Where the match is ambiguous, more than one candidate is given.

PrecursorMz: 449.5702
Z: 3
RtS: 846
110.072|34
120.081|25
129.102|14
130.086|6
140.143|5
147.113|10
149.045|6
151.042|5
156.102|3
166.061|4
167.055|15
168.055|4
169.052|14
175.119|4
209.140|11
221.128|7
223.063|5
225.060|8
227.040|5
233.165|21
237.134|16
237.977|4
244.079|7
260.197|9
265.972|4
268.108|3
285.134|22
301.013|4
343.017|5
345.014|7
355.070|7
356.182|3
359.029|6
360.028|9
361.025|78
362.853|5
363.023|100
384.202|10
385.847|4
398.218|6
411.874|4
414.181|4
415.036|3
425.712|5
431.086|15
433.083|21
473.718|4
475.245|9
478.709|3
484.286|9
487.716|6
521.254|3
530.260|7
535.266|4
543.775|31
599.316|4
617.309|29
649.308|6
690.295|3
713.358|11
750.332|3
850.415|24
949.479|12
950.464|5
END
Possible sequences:
- IFHVHNDSHLK: 99%
Monoisotopic mass: 1345.6891 Da; Mass error: -0.3 ppm; Backbone bonds with an ion: 9 of 10; Measured neutral mass: 1345.689 Da; Stretches of unproven order: S8-H9
Explained peaks: 147.113 (y1) | 260.197 (y2) | 484.286 (y4) | 599.316 (y5) | 713.358 (y6) | 850.415 (y7) | 425.712 (y7++) | 949.479 (y8) | 475.245 (y8++) | 543.775 (y9++) | 362.853 (y9+++) | 617.309 (y10++) | 411.874 (y10+++) | 398.218 (b3) | 129.102 (y1-H2O) | 130.086 (y1-NH3) | 535.266 (y9-NH3++) | 233.165 (a2) | 384.202 (internal FHV) | 110.072 (Imm-H) | 120.081 (Imm-F)

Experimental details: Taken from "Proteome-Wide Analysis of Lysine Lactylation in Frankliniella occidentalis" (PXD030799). Species sampled: Frankliniella sp. BIOUG14947-G11. Recorded for this sample: material: whole insect; extract: anti-lactyllysine immunoaffinity enrichment. The digestion used trypsin. Spectra from Q Exactive HF, fragmentation method HCD.